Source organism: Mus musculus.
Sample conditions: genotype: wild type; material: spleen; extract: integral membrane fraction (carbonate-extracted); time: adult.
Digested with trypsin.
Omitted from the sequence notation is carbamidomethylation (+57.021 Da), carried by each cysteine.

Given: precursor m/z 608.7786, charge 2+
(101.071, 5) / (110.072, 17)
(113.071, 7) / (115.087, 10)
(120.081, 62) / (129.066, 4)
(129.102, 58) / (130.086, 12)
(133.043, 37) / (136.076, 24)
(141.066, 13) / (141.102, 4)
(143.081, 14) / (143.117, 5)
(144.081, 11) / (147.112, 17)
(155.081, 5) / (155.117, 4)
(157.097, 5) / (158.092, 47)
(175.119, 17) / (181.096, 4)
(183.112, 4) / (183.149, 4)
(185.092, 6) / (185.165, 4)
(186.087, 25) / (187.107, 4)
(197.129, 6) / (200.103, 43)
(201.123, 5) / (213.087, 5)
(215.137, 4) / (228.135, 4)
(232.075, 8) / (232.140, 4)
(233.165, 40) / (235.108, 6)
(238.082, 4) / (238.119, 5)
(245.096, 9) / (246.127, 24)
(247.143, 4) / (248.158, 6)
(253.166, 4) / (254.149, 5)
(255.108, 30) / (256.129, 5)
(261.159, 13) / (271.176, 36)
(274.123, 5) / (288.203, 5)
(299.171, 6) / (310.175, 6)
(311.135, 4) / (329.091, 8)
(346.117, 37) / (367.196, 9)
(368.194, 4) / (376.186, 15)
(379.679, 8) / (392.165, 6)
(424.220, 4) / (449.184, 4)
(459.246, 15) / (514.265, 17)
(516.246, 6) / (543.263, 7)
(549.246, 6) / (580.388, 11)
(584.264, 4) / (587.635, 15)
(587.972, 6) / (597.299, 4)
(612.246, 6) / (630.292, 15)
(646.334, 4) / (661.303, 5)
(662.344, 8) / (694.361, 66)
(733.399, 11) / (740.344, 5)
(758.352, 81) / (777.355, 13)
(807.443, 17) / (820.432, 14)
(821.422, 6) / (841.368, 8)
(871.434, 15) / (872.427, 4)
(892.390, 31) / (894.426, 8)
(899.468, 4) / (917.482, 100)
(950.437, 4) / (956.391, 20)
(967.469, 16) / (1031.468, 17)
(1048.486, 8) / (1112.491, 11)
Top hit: NACLPM[Oxidation]FGYK, probability 99%
Mods: oxidation on M6; Molecular formula: C54H81N13O15S2; Calculated mass: 1215.5417 Da; Cleavages seen: 8 of 9; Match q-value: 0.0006; Stretches of unproven order: N1-A2
Fragment assignments:
  758.352 y6
  120.081 F immonium
  129.102 y1-18
  158.092 a2
  346.117 b3
  133.043 C(cam) immonium
  186.087 b2
  136.076 Y immonium
  807.443 y7-64
  514.265 y4
  147.112 y1
  1031.468 y8
  967.469 y8-64
  871.434 y7
  130.086 y1-17
  367.196 y3
  379.679 y6^2
  329.091 b3-17
  612.246 internal PM[Oxidation]FGY
  310.175 y2
  392.165 internal PM[Oxidation]F
  661.303 y5
  449.184 internal PM[Oxidation]FG
  597.299 y5-64
Probable co-eluting peptide: AAGVPSASITWR, charge 2, m/z 608.33; its peaks: b2 143.081, y1 175.119, b3 200.103, b4 299.171, y6 733.399, y7 820.432, y8 917.482